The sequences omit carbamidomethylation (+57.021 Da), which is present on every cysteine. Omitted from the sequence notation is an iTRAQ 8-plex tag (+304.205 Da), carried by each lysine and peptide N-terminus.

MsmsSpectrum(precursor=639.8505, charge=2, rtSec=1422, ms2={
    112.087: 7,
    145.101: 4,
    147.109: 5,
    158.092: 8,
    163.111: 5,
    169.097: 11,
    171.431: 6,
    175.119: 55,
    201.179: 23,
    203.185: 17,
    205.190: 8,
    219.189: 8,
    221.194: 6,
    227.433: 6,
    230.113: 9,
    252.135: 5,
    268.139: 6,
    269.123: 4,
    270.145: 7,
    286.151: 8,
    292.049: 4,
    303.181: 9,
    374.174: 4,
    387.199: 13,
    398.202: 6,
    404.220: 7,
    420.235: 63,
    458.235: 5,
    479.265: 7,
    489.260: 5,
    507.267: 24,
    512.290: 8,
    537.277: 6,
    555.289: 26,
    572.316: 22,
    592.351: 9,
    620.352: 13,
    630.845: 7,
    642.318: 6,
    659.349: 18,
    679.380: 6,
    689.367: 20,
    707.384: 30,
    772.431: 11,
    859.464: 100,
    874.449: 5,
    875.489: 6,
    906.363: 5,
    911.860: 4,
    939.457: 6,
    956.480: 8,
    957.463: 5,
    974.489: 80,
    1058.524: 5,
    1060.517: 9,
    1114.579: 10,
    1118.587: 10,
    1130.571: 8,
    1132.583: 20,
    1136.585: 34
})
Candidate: N(+0.98)SLSPATQR
Reliability: very high
Mass error: -1.4 ppm | Measured neutral mass: 1277.686 Da | Residues whose order the peaks leave open: P5-A6
Labelled peaks:
- Imm-R-NH3, 112.09
- y1-NH3, 158.09
- internal PA, 169.10
- y1, 175.12
- internal TQ, 230.11
- internal PAT-H2O, 252.14
- internal PAT, 270.15
- y2-NH3, 286.15
- y2, 303.18
- y3-NH3, 387.20
- internal PATQ, 398.20
- y3, 404.22
- b1, 420.24
- y4-NH3, 458.24
- b2-H2O, 489.26
- b2, 507.27
- y5-NH3, 555.29
- y5, 572.32
- a3, 592.35
- b3, 620.35
- precursor-H2O^2, 630.85
- y6-NH3, 642.32
- y6, 659.35
- b4-H2O, 689.37
- b4, 707.38
- y7, 772.43
- y8, 859.46
- b6, 875.49

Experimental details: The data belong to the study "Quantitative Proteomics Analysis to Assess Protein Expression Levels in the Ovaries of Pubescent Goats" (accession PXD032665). This sample is of Capra hircus origin. Ovarian proteins extracted, trypsin digested, iTRAQ labelled and pooled; Easy-nLC 1200 C18 nano-LC (60 min gradient) coupled to Orbitrap Exploris 480, nano-ESI positive, data-dependent acquisition with HCD. Sample conditions: strain: Anhui white goat; material: ovary; itraq mix: prepubertal and pubertal ovaries. The proteins underwent trypsin digestion.